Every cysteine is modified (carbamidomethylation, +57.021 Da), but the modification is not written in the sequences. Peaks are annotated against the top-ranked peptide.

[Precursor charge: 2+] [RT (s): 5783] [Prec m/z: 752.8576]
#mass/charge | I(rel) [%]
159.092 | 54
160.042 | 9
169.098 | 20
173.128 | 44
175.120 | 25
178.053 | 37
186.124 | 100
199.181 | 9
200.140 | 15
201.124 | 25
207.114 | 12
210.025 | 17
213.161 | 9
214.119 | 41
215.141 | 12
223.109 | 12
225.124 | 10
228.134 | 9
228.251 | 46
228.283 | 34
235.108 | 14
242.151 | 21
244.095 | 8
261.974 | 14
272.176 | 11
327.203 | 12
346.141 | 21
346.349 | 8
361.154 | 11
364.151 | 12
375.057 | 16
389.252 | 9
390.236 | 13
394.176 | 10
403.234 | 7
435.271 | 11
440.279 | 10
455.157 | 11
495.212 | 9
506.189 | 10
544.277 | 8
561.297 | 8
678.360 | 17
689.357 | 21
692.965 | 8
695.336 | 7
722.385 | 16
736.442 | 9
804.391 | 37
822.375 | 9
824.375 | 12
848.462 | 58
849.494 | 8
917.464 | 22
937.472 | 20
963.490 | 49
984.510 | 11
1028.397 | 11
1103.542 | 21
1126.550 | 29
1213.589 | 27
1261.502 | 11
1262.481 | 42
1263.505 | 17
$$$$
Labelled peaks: 175.12 y1; 361.15 b4-H2O; 435.27 y3; 678.36 y5; 848.46 y7; 963.49 y8; 1126.55 y9; 1213.59 y10
Interpretation: GSFSYDGINEFLR, high
Modifications: none
Elemental formula: C68H97N17O22
Monoisotopic mass: 1503.6994 Da
Error: +0.8 ppm
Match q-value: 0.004
Precursor neutral mass: 1503.701 Da

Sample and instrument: Species sampled: Temnothorax nylanderi. Digestion protease: trypsin. Spectra were acquired by HCD fragmentation; the instrument was Q Exactive HF.